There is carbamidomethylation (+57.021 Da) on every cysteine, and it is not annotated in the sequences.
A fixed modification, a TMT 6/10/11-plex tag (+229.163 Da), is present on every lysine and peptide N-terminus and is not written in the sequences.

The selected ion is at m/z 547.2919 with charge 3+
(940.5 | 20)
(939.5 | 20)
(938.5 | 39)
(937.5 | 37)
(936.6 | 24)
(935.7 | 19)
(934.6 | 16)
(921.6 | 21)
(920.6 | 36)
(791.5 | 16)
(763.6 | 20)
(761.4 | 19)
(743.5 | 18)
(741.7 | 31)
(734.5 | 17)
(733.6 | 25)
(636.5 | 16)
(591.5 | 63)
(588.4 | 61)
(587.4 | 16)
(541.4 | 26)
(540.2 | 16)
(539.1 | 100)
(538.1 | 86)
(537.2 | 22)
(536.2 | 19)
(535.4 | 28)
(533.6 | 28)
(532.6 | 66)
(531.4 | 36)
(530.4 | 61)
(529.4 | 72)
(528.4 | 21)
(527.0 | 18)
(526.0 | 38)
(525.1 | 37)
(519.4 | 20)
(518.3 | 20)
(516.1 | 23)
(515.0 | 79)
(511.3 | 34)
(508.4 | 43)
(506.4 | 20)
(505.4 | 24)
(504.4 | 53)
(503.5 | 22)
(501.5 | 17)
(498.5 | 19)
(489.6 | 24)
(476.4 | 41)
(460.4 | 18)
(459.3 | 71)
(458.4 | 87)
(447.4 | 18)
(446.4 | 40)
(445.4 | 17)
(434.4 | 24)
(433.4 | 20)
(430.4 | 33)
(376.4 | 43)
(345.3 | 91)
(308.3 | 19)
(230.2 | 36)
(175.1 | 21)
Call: NDRYVTDLGTTR - fairly confident
PTMs: only the fixed ones; Chemical formula: C66[13C]4H115N20[15N]O24; Precursor mass error: +0.6 ppm; Explained intensity: 11%; Cleavages seen: 5 of 11; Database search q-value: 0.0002; Measured neutral mass: 1638.854 Da
Assignments:
- y1, 175.1
- b3²⁺, 308.3
- y4, 434.4
- precursor-H2O³⁺, 541.4
- a3, 587.4
- y10²⁺, 591.5
- b11²⁺, 733.6
- b4-NH3, 761.4
- y7, 763.6

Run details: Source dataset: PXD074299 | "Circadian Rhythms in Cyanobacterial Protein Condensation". Taxonomy: Synechococcus elongatus PCC 7942 = FACHB-805. Sample details: strain: PCC 7942; time: dawn; extract: soluble supernatant fraction. The sample was digested using trypsin. Fragmentation by CID; spectra measured on Orbitrap Fusion Lumos. Expect fragment mass errors of up to 0.5 m/z.